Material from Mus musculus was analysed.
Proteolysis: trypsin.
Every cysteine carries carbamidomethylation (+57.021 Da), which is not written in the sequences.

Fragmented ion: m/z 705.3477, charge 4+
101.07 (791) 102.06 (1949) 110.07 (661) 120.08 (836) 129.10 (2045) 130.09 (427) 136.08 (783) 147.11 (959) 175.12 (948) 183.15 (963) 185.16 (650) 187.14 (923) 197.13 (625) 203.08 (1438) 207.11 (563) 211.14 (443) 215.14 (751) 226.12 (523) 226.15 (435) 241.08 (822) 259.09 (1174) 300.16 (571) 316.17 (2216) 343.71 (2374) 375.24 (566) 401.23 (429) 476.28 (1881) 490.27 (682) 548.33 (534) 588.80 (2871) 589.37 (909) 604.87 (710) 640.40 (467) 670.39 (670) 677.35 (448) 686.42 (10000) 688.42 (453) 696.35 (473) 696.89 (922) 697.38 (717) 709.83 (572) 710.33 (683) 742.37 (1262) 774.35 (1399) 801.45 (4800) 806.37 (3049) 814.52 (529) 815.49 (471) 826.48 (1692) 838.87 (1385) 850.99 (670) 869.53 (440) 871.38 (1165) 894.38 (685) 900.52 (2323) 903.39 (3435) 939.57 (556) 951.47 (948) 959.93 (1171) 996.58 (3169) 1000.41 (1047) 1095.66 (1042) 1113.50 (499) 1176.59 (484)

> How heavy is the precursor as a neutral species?
The neutral mass is 2817.362 Da, from (m/z − 1.00728) × 4.

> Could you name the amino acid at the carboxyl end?
Arginine, symbol R.

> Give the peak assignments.
175.12 -> y(1) | 375.24 -> y(3) | 476.28 -> y(4) | 589.37 -> y(5) | 686.42 -> y(6) | 343.71 -> y(6)^2 | 801.45 -> y(7) | 401.23 -> y(7)^2 | 900.52 -> y(8) | 490.27 -> b(4) | 806.37 -> b(8) | 709.83 -> b(13)^2 | 774.35 -> b(14)^2 | 838.87 -> b(15)^2 | 903.39 -> b(16)^2 | 959.93 -> b(17)^2 | 742.37 -> b(8)-64 | 894.38 -> b(16)-18^2 | 183.15 -> internal-PL-28 | 187.14 -> internal-LT-28 | 197.13 -> internal-LT-18 | 211.14 -> internal-PL | 215.14 -> internal-LT | 226.15 -> internal-PK | 241.08 -> internal-EE-18 | 259.09 -> internal-EE | 102.06 -> imm E | 710.33 -> b(13)^2 iso1

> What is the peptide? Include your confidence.
* KM[Oxidation]LTGSGDPKEEEEEELVDPLTTVR - 99%
Apparently also in the isolation window: MALVGLGVSHSVLK (2+, m/z 705.91): 147.11 -> y(1) | 203.08 -> b(2) | 316.17 -> b(3) | 670.39 -> y(6) | 826.48 -> y(8) | 996.58 -> y(10)